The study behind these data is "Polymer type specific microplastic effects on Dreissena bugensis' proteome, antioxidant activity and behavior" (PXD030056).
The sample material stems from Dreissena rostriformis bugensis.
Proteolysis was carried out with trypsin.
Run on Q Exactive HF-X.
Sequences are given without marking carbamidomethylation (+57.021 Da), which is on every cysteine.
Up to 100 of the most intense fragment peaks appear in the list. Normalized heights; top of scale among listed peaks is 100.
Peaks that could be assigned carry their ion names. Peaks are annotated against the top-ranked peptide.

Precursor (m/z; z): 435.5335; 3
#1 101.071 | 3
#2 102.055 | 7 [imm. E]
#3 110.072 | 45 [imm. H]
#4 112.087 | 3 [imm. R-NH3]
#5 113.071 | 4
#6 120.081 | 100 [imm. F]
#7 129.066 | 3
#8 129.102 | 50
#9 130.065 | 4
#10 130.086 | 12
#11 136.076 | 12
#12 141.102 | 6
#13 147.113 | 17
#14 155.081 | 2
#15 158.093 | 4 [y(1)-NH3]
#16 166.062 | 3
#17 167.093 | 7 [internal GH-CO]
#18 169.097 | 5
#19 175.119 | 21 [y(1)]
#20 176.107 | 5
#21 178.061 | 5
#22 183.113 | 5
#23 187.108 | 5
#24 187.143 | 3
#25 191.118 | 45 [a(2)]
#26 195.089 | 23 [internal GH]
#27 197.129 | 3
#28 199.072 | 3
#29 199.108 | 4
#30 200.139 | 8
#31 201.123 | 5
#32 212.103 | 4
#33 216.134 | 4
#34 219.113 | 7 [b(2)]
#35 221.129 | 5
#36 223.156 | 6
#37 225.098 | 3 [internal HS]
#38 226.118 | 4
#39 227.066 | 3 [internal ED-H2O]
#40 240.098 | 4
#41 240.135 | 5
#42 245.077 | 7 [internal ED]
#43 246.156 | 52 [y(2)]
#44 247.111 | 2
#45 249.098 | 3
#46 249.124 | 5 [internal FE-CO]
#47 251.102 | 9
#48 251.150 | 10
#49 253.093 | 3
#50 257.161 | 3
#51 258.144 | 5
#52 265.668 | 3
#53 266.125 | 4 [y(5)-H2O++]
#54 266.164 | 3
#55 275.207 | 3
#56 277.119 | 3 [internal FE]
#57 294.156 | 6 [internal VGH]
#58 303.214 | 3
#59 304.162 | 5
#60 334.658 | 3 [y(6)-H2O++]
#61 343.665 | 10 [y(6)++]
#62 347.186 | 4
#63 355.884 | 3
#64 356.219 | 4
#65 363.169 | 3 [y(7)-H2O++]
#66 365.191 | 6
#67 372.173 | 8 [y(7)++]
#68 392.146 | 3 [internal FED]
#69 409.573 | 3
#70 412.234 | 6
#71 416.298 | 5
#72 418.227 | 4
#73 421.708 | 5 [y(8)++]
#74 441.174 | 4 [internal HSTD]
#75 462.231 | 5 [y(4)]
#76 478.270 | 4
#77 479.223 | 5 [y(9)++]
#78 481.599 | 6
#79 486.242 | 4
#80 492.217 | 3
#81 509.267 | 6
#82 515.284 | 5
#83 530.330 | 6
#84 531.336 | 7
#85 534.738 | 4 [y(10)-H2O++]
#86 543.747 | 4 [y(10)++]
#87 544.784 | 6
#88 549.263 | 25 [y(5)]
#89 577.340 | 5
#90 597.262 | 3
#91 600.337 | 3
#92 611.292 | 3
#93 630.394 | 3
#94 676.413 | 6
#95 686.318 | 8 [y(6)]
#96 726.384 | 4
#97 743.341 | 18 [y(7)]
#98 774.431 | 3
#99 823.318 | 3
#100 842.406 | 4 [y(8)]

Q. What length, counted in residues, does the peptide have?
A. 12 residues in total.

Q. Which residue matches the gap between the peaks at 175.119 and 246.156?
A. Measured gap 71.037 versus residue mass 71.037: a match to alanine (A).

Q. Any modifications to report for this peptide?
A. No modifications to list.

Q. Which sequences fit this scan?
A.
* AFEDVGHSTDAR, probability 99%